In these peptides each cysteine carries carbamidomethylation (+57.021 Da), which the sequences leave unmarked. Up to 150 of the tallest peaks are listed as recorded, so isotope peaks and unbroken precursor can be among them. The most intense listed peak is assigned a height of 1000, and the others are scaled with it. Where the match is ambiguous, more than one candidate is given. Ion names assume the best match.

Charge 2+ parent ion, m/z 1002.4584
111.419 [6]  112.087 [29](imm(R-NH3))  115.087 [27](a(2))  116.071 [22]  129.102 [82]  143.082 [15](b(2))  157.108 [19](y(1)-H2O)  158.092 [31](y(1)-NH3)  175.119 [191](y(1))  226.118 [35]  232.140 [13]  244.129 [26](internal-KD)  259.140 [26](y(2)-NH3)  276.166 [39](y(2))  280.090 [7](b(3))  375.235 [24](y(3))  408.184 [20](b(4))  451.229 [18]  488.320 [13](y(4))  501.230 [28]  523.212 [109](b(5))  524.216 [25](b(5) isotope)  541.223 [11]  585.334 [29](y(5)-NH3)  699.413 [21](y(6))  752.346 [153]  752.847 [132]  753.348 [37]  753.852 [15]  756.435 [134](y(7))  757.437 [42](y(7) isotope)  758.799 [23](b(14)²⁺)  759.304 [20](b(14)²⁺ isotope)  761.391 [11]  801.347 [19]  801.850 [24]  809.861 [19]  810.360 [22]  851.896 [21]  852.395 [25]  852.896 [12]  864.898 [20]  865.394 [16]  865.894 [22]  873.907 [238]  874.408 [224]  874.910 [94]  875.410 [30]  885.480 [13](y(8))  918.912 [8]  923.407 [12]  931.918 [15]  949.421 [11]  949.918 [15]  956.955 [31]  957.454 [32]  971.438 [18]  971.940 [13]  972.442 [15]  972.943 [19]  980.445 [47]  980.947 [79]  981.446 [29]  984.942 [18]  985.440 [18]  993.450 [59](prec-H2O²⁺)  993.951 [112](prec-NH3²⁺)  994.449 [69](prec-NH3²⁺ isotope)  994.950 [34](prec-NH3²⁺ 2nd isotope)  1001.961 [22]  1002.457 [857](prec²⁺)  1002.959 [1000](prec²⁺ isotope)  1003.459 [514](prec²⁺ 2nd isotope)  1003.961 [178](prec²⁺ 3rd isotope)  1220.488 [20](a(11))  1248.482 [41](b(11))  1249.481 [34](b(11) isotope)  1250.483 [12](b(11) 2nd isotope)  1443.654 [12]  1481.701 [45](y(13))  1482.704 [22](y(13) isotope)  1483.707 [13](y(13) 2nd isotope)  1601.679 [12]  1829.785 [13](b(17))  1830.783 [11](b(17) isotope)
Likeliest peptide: AADKDTCFSTEGPNLVTR with a sodium ion in place of a proton (+21.982 Da) (unlocalised) (0.90)
From protein: Albumin (Alb, P07724)
Location: 585-602
Measured neutral mass: 2002.902 Da

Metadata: The sample originates from Mus musculus. The sample: strain: mdxmTR; material: skeletal muscle. Cleavage enzyme: trypsin. These spectra were measured on Q Exactive.